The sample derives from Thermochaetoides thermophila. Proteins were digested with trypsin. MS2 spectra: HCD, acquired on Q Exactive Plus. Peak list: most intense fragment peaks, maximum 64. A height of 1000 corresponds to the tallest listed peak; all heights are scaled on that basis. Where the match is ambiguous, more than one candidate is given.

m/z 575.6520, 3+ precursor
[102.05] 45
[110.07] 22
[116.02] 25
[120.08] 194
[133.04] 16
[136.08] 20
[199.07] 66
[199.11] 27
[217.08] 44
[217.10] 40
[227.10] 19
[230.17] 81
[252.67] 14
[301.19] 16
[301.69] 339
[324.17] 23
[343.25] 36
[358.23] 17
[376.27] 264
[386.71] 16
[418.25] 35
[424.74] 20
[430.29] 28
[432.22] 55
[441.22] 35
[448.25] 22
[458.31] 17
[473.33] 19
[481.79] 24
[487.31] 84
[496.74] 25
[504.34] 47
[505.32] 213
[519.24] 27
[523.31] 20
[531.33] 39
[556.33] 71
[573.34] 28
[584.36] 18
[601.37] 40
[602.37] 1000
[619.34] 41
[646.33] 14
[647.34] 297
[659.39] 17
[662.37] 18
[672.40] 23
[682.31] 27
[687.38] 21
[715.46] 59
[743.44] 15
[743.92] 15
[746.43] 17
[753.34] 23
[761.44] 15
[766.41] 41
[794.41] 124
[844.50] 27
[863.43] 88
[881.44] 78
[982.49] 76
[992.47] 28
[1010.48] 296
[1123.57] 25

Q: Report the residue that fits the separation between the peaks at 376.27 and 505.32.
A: A gap of 129.05 fits glutamate (E), residue mass 129.04.

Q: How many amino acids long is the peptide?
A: Its length is 11 residues.

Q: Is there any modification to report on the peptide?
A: Yes, report a TMT 6/10/11-plex tag on the N-terminus, carbamidomethylation on C4 and a TMT 6/10/11-plex tag on K11.

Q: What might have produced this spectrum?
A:
1. (+229.16)-LSGC(+57.02)FSELPEK(+229.16) | 90%

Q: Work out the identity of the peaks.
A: immonium E at 102.05 | immonium F at 120.08 | immonium C(cam) at 133.04 | internal-SE-H2O at 199.07 | internal-PE-CO at 199.11 | internal-SE at 217.08 | internal-PE at 227.10 | tag ion at 230.17 | y3^2+ at 301.69 | b1 at 343.25 | y4^2+ at 358.23 | y1 at 376.27 | b2 at 430.29 | b3 at 487.31 | y2 at 505.32 | y3-H2O at 584.36 | y3 at 602.37 | a4 at 619.34 | b4 at 647.34 | y4 at 715.46 | a5 at 766.41 | b5 at 794.41 | y5 at 844.50 | b6-H2O at 863.43 | b6 at 881.44 | a7 at 982.49 | b7-H2O at 992.47 | b7 at 1010.48 | b8 at 1123.57